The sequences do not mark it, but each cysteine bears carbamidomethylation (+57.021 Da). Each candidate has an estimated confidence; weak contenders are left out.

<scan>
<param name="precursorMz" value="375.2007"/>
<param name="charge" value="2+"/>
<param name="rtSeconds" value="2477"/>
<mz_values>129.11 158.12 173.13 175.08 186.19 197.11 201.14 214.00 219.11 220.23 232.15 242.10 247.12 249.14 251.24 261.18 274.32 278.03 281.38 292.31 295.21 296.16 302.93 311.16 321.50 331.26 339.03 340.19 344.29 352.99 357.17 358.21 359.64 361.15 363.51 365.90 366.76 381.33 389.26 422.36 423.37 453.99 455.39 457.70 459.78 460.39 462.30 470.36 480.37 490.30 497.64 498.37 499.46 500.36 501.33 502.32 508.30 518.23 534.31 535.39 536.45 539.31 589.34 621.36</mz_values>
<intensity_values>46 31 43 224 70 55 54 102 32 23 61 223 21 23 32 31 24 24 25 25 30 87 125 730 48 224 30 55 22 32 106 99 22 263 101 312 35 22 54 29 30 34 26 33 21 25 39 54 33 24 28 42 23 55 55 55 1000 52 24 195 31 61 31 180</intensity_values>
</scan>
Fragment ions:
- y1, 175.08
- y2, 232.15
- y3, 361.15
- y4, 508.30
- y5, 621.36
- y5 2+, 311.16
- b2, 129.11
- b3, 242.10
- b4, 389.26
- b5, 518.23
- y1-NH3, 158.12
- parent-H2O 2+, 365.90
Suggested sequence: GAIFEGR (prob. 0.99)
PTMs: none; Formula: C33H52N10O10; Calculated mass: 748.3868 Da; Error: +0.1 ppm; Explained intensity: 55%; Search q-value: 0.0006; Source protein: NADP-dependent malic enzyme, malate dehydrogenase (maeB, A0A0H3K8Z1); Residues: 218-224; Taxon: Staphylococcus aureus; Measured neutral mass: 748.387 Da

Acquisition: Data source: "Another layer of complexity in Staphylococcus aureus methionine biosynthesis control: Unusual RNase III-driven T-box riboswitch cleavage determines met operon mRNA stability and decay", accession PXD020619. The sample was prepared from Staphylococcus aureus subsp. aureus str. Newman. enzyme=trypsin. Method used for fragmentation: CID. Fragment tolerance: 0.5 m/z.